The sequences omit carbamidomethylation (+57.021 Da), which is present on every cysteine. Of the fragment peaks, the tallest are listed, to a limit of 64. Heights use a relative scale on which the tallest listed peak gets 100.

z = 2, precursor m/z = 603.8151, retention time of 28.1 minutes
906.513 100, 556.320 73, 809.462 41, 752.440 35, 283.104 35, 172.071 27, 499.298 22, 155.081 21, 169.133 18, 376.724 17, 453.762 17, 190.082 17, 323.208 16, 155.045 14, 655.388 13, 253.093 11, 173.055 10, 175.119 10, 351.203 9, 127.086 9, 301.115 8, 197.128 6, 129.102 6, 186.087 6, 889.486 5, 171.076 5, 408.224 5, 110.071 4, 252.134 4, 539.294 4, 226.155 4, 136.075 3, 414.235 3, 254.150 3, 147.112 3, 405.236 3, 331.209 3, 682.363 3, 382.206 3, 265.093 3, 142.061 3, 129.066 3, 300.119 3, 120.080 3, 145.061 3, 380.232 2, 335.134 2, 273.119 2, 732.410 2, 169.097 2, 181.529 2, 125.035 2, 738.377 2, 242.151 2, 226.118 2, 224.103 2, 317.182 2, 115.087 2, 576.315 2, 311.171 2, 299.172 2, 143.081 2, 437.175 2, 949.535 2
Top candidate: (fo)-SGQPGPVGPAGVR (low, 60%); S(fo)GQPGPVGPAGVR (very low, 30%)
The site of the modification is ambiguous.
Species: Mus musculus
Marked peaks under the best match: 127.086 (internal PG-CO) | 129.066 (internal AG) | 145.061 (a2) | 155.045 (b2-H2O) | 155.081 (internal PG) | 169.097 (internal PA) | 169.133 (internal PV-CO) | 173.055 (b2) | 175.119 (y1) | 186.087 (internal GQ) | 197.128 (internal PV) | 226.118 (internal QP) | 252.134 (internal PGP) | 254.150 (internal GPV) | 273.119 (a3) | 283.104 (b3-H2O) | 301.115 (b3) | 311.171 (internal GPVG) | 331.209 (y3) | 351.203 (internal PGPV) | 376.724 (y8^2) | 405.236 (y9^2) | 408.224 (internal PGPVG) | 437.175 (b5-H2O) | 453.762 (y10^2) | 499.298 (y5) | 539.294 (y6-NH3) | 556.320 (y6) | 655.388 (y7) | 752.440 (y8) | 809.462 (y9) | 889.486 (y10-NH3) | 906.513 (y10)

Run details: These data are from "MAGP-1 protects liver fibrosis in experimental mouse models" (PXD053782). In terms of species, the sample is from Mus musculus. Conditions of this sample: material: liver extracellular matrix scaffold; genotype: wild type (Mfap2+/+ littermate); treatment: carbon tetrachloride (CCl4) injection; time: 8 weeks of CCl4; extract: decellularized insoluble matrix, in-solution digest. For digestion, trypsin was used. Peptides were fragmented with HCD and the spectra were recorded on LTQ Orbitrap Elite.